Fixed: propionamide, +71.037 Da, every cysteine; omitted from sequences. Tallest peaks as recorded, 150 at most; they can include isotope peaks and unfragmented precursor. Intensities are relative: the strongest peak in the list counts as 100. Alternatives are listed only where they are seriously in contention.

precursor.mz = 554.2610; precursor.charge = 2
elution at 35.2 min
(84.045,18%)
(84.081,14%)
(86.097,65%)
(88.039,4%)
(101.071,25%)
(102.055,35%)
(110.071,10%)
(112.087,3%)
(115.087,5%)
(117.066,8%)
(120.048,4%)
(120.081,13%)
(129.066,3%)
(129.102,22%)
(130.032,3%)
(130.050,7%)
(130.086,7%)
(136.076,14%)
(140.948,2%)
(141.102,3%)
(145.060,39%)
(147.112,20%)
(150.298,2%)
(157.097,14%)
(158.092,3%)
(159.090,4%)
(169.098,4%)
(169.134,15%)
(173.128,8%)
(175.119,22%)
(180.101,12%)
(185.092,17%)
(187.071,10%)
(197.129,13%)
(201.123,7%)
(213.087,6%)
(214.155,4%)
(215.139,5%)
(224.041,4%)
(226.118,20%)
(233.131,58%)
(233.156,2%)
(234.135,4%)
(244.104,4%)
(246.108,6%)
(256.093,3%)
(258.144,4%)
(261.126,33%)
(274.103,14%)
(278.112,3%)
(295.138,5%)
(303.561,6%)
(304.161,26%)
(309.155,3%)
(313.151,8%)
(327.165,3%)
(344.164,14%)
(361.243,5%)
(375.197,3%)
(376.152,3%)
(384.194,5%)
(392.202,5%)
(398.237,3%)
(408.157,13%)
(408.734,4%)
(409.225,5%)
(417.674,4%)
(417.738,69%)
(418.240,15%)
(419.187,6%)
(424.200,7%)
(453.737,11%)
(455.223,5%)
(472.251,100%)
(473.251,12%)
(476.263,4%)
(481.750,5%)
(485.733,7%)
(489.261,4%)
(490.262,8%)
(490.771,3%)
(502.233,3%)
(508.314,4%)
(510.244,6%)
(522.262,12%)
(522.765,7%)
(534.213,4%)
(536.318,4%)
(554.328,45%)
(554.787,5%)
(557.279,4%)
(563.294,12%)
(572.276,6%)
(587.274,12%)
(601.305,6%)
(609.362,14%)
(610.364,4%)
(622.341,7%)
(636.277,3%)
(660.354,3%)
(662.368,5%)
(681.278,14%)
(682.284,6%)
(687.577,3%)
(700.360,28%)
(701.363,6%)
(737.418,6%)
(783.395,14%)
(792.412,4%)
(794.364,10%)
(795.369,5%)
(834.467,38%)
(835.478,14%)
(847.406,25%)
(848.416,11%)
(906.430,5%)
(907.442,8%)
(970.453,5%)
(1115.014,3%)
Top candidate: M[Oxidation]LM[Oxidation]LDPAER 99%
Modifications: oxidation on M1 and oxidation on M3
Molecular formula: C45H78N12O16S2
Calculated monoisotopic mass: 1106.5100 Da
Precursor mass error: -2.3 ppm
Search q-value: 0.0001
Source protein: Peripheral plasma membrane protein CASK (CASK, A0AAA9TVT5)
Position in protein: 256-264
Taxon: Bos taurus
Neutral mass: 1106.507 Da
Residues whose order the peaks leave open: M1-L2
Labelled peaks: Imm-E-H2O (84.05), Imm-L/I (86.10), Imm-D (88.04), Imm-E (102.06), Imm-R-NH3 (112.09), a(1) (120.05), y(1)-NH3 (158.09), y(1) (175.12), b(2)-CH4SO (197.13), a(2) (233.13), a(2) iso1 (234.14), b(2) (261.13), y(2) (304.16), b(3)-CH4SO (344.16), y(3) (375.20), int M[Oxidation]LD (376.15), y(7)-CH4SO 2+ (392.20), b(3) (408.16), y(7) 2+ (424.20), y(4)-NH3 (455.22), y(4) (472.25), y(4) iso1 (473.25), precursor-CH4SO 2+ (522.26), precursor-CH4SO 2+ iso1 (522.77), b(5)-CH4SO (572.28), y(5) (587.27), b(5) (636.28), y(6) (700.36), y(6) iso1 (701.36), y(7)-CH4SO (783.40), y(7) (847.41), y(7) iso1 (848.42)
Looks chimeric with: SGEPQTFTLK [z=2] - b(2) (145.06), y(1) (147.11), b(3) (274.10), y(3) (361.24), y(4) (508.31), y(5) (609.36), y(6) (737.42), y(7) (834.47)

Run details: Source species: Bos taurus. The sample: strain: German Holstein; material: kidney cortex and medulla; medium: total mixed ration, 15% crude protein. Cleavage enzyme: trypsin. Spectrometer: Q Exactive HF.